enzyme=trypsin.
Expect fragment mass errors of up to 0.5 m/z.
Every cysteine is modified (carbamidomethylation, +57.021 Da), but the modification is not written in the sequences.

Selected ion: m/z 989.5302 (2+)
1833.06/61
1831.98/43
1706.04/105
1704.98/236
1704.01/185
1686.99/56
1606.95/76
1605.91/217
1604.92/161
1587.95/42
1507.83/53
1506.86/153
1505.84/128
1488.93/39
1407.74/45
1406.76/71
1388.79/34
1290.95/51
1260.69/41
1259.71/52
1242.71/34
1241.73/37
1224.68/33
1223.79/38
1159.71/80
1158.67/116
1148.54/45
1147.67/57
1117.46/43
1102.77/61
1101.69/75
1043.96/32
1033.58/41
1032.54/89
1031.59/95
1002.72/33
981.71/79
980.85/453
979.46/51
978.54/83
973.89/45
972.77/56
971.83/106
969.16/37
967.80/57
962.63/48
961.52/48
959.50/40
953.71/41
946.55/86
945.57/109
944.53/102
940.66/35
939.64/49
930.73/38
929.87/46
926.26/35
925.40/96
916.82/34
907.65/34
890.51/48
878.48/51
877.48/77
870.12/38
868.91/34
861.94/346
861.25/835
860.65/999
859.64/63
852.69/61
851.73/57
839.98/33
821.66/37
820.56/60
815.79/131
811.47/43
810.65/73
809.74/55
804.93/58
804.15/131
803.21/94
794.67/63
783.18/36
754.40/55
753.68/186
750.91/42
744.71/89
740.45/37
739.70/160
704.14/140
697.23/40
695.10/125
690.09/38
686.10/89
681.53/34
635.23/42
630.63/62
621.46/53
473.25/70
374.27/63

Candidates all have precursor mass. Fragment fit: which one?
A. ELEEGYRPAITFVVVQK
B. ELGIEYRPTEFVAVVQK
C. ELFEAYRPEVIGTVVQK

Candidate A: ELEEGYRPAITFVVVQK.

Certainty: 0.99
Fragment assignments: 860.65 -> b7-NH3, 980.85 -> parent-H2O++, 1704.98 -> b15 13C, 753.68 -> b13++, 1704.01 -> b15, 1604.92 -> b14, 739.70 -> y13++, 704.14 -> b12++, 804.15 -> y14++, 1505.84 -> b13, 1158.67 -> b10, 925.40 -> y16++, 803.21 -> b14++, 1159.71 -> b10 13C, 877.48 -> b7, 1101.69 -> y10, 1406.76 -> b12, 374.27 -> y3, 1102.77 -> y10 13C, 820.56 -> y7, 1686.99 -> b15-NH3, 1259.71 -> b11, 878.48 -> b7 13C, 1407.74 -> b12 13C, 1587.95 -> b14-NH3, 1260.69 -> b11 13C, 1488.93 -> b13-NH3, 1241.73 -> b11-H2O, 821.66 -> y7 13C, 1388.79 -> b12-H2O